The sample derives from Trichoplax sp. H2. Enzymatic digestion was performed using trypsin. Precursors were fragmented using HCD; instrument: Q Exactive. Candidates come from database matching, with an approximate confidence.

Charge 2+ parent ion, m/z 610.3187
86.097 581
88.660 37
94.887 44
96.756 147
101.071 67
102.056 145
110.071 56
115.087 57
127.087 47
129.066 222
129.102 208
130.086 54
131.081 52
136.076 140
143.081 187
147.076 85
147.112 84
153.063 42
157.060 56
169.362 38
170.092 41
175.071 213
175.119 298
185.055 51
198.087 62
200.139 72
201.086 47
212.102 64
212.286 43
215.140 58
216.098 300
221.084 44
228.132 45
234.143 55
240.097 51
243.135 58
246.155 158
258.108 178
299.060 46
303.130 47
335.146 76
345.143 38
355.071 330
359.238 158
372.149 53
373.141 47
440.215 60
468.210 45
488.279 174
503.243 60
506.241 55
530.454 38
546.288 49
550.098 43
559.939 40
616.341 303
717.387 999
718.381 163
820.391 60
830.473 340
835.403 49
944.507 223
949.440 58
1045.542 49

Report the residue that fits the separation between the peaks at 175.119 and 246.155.
A difference of 71.036 is observed; it matches alanine (A), residue mass 71.037.

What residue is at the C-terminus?
Arginine [R].

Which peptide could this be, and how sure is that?
#1 SSTNLTQEIAR - 99%

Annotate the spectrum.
{"717.387": "y6", "86.097": "immonium L/I", "830.473": "y7", "616.341": "y5", "216.098": "int. TN", "175.119": "y1", "944.507": "y8", "175.071": "b2", "258.108": "b3-18", "488.279": "y4", "246.155": "y2", "359.238": "y3", "102.056": "immonium E", "147.076": "a2", "200.139": "int. NL-28", "101.071": "immonium Q", "198.087": "int. TN-18", "503.243": "b5", "243.135": "int. EI", "215.140": "int. LT", "157.060": "b2-18", "372.149": "b4-18", "303.130": "int. STN", "228.132": "int. NL"}

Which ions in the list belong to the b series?
b2 and b5.